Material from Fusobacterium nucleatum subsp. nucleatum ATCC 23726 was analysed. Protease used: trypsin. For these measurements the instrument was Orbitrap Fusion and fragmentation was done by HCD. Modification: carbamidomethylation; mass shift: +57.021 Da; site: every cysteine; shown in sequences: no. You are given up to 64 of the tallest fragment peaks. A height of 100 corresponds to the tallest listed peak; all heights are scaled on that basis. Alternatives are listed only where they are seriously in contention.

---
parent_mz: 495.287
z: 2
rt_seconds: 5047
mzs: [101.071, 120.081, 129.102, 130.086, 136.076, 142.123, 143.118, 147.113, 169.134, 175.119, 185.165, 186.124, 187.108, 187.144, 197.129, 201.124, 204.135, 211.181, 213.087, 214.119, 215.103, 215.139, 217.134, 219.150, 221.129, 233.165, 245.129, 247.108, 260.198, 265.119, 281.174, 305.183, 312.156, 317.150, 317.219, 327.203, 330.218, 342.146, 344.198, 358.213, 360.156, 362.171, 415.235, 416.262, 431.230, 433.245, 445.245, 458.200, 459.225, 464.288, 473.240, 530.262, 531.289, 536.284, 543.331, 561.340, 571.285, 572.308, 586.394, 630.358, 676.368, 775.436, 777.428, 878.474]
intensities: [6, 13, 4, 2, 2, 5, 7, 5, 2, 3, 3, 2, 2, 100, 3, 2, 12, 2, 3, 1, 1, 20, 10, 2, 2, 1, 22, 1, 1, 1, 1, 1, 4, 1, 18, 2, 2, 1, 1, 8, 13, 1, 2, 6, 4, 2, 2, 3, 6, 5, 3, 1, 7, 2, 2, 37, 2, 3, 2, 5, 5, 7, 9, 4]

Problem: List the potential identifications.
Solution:
1) TLVDPFIGK	99%

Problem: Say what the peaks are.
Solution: 120.08 imm. F | 129.10 y1-H2O | 130.09 y1-NH3 | 147.11 y1 | 186.12 y2-H2O | 187.11 y2-NH3 | 187.14 a2 | 197.13 b2-H2O | 204.14 y2 | 213.09 internal DP | 215.10 internal VD | 215.14 b2 | 217.13 internal PF-CO | 245.13 internal PF | 281.17 y5++ | 312.16 internal VDP | 317.22 y3 | 358.21 internal PFI | 360.16 internal DPF | 415.24 internal PFIG | 459.23 internal VDPF | 464.29 y4 | 473.24 internal DPFI | 561.34 y5 | 676.37 y6 | 775.44 y7

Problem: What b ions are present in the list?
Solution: b2.

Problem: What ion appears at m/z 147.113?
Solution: That peak, m/z 147.113, is y1: the last residue (K), charge 1+.